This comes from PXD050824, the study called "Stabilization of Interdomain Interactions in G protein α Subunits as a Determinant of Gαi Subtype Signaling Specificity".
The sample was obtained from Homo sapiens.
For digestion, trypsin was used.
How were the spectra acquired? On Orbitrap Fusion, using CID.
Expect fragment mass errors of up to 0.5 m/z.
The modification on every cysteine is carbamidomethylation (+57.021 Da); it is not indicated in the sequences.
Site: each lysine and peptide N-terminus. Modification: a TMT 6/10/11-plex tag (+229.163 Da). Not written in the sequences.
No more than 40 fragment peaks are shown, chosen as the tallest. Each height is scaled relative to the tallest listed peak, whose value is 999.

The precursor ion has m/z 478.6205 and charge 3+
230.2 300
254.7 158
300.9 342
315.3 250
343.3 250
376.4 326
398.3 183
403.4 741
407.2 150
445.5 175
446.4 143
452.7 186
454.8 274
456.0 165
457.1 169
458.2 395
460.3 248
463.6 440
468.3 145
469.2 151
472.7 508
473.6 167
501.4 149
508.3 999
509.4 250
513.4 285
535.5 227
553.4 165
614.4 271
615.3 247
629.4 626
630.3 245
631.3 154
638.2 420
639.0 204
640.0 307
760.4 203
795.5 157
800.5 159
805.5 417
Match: LGTQPSLPHVR
Certainty: 95%
Close rivals: none in contention
Molecular formula: C61[13C]4H109N18[15N]O17 | Theoretical neutral mass: 1432.8353 Da | Intensity explained: 48% | Bond coverage: 5 of 10 | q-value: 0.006 | Measured neutral mass: 1432.840 Da | Stretches of unproven order: G2-T3, P5-S6, P8-R11
Identified fragments: 508.3: y4, 403.4: y7²⁺, 629.4: b4, 472.7: p-H2O³⁺, 463.6: b7²⁺, 805.5: y7, 454.8: b7-H2O²⁺, 343.3: b1, 315.3: a1 or b4²⁺, 509.4: y4 M+1, 398.3: b6-H2O²⁺, 254.7: y4²⁺, 407.2: b6²⁺, 501.4: b3